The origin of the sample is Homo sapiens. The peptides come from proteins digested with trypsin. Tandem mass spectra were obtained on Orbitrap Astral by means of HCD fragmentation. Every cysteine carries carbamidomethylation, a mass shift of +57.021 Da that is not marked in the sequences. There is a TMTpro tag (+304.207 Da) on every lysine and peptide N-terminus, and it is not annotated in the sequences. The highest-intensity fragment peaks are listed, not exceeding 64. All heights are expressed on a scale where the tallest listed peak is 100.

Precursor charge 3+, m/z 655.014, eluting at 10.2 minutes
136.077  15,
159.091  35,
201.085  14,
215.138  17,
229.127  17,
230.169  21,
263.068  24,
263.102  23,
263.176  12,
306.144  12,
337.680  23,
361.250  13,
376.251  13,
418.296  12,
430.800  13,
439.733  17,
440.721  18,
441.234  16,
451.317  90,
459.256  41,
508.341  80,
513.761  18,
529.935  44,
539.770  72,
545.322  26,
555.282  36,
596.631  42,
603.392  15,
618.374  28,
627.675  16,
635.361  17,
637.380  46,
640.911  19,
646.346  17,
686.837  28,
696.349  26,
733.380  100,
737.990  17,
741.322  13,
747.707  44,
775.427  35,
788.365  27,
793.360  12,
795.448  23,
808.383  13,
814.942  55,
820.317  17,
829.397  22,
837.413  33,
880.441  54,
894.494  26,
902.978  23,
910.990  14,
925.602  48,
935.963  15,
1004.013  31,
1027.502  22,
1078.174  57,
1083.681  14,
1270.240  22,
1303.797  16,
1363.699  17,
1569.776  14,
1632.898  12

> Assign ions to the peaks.
451.317 [y1] | 508.341 [y2] | 880.441 [b5] | 637.380 [y3] | 529.935 [y11(3+)] | 618.374 [b3] | 1027.502 [b6] | 1569.776 [y11-H2O] | 376.251 [b1]

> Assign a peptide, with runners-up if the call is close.
ALEDM[Oxidation]FDALEGK
Conf.: 99%
Alternatives: nothing close